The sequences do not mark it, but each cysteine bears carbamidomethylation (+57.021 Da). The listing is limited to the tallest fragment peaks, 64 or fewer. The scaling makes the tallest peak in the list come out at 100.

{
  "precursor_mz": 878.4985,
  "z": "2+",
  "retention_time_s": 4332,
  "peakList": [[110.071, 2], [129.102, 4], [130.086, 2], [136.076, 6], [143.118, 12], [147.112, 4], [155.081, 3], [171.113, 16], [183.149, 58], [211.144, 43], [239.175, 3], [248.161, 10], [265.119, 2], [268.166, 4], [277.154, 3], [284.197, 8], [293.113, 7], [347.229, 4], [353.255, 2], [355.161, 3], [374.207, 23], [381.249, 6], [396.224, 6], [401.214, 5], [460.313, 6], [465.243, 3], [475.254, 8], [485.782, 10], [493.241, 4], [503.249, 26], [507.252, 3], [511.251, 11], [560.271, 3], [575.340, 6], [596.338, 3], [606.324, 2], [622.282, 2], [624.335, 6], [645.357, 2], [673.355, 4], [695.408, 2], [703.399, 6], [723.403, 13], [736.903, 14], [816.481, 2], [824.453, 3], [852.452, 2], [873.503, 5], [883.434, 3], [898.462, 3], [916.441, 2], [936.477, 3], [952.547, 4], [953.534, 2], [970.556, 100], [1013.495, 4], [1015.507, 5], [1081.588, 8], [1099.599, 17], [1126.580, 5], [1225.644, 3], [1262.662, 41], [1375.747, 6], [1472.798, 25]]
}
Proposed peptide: GIIPIYEPGLQDLVTK, very high, 99%
PTMs: none
Precursor mass error: +0.3 ppm
Share of listed intensity explained: 85%
Protein match: UDP-glucose 6-dehydrogenase (GQ588_09945, A0A857DJF3)
Measured neutral mass: 1754.982 Da
Order not fixed by the main ion series: G1-I2
Assignments:
970.56,y9
183.15,int. IP-CO
211.14,int. IP
1262.66,y11
503.25,int. PIYE
1472.80,y13
374.21,int. PIY
1099.60,y10
171.11,b2
736.90,y13 2+
143.12,a2
511.25,int. PGLQD
485.78,y9 2+
248.16,y2
284.20,b3
1081.59,y10-H2O
293.11,int. YE
381.25,b4
460.31,y4
136.08,immonium Y
575.34,y5
396.22,int. PGLQ
703.40,y6
624.34,int. PGLQDL
1375.75,y12
873.50,y8
268.17,int. PGL
147.11,y1
952.55,y9-H2O
129.10,y1-H2O
347.23,y3
277.15,int. IY
155.08,int. PG
353.26,a4
130.09,y1-NH3
816.48,y7
953.53,y9-NH3
265.12,int. YE-CO

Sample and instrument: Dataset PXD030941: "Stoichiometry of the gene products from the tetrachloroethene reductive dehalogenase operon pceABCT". The sample comes from Dehalobacter restrictus. The enzyme used for digestion was trypsin. The fragmentation method was HCD, and the measurements were made on Orbitrap Exploris 480.